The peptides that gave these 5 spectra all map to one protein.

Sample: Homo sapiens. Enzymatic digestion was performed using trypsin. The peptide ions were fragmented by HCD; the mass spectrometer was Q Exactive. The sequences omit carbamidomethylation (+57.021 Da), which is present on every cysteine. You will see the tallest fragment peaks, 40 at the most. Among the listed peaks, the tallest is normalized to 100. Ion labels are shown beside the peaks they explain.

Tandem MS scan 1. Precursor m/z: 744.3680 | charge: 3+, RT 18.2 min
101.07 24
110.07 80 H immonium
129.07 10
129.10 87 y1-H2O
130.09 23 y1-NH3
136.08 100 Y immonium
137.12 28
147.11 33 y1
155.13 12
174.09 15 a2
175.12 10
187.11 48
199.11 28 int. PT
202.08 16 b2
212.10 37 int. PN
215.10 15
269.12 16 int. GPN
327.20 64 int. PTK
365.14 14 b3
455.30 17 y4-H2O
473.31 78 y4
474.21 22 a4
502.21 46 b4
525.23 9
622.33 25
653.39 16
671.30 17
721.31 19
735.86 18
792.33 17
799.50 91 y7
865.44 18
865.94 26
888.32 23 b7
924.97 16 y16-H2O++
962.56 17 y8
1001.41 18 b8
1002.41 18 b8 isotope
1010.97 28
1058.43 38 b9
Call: NSYHPECLGPNYPTKPTKK
Probability: 99%
Next best: n/a

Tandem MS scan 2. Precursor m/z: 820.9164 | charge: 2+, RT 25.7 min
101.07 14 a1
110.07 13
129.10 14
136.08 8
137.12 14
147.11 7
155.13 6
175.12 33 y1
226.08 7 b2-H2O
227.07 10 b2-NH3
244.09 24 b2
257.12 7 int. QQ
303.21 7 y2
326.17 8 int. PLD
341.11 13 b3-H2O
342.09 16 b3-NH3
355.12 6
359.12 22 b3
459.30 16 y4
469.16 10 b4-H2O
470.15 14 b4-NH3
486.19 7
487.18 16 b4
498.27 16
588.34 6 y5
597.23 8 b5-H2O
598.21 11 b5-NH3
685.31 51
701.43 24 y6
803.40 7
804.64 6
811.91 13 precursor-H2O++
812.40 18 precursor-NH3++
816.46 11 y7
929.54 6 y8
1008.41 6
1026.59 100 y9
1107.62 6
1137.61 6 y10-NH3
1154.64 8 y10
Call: QDDQQPLDLEGVKR
Probability: 99%
Next best: n/a

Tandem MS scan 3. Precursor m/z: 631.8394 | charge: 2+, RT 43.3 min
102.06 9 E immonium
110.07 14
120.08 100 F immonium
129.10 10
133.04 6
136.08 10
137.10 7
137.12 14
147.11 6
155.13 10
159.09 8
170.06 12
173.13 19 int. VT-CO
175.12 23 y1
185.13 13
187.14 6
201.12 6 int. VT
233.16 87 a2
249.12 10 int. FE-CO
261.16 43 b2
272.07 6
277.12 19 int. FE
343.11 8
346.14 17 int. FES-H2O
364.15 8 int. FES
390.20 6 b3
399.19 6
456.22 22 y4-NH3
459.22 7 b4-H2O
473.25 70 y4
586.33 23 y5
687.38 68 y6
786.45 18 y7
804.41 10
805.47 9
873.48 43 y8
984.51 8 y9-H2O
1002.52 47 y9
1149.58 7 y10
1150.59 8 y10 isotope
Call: IFESVTLPSNR
Probability: 99%
Next best: n/a

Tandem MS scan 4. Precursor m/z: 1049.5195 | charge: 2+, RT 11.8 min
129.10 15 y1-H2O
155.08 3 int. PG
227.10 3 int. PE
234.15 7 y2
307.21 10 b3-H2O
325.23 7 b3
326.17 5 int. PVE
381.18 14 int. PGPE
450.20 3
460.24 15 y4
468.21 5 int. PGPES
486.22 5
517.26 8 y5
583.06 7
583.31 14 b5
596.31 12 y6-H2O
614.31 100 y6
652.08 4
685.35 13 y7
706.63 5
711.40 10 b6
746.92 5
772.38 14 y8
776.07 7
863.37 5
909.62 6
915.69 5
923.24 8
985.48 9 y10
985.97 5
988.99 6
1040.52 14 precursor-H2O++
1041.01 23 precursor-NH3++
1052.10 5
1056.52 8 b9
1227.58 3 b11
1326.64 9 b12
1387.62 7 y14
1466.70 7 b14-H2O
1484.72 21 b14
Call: KPVEEKSEEGNVSAPGPESK
Probability: 99%
Next best: n/a

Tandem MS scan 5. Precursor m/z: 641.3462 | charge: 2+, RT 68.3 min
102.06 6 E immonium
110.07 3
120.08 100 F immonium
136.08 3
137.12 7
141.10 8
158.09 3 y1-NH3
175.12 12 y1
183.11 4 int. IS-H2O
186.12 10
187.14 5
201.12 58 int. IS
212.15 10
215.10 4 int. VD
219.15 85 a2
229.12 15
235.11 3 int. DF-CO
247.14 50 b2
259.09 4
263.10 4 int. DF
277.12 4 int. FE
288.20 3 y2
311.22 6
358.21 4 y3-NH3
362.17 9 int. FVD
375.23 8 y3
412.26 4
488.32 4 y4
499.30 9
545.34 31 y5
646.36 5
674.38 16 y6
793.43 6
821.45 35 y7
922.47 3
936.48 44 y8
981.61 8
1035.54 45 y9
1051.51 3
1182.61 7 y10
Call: VFVDFEGISLR
Probability: 99%
Next best: n/a

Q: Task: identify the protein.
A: Histone-lysine N-methyltransferase 2A (KMT2A, Q03164).